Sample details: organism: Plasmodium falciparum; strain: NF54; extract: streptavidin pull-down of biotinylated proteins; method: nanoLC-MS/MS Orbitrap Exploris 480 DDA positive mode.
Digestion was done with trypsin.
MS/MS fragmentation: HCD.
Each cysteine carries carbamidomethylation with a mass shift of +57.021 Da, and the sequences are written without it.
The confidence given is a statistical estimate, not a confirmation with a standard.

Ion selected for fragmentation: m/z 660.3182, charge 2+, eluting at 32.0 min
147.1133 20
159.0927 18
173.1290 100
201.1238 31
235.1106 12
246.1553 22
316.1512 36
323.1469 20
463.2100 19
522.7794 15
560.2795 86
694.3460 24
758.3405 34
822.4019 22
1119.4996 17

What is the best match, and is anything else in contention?
SIDFVFEM[Oxidation]TSK
Posterior probability: 99%

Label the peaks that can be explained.
y1 = 147.11 | a2 = 173.13 | b2 = 201.12 | b3 = 316.15 | y6-CH4SO = 694.35 | y6 = 758.34 | y9 = 1119.50

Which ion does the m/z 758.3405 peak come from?
Peak at m/z 758.3405, assigned y6: the last 6 residues (FEMTSK), charge 1+.

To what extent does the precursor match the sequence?
The expected m/z is 660.3130, making the error +7.8 ppm.

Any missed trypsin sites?
None present.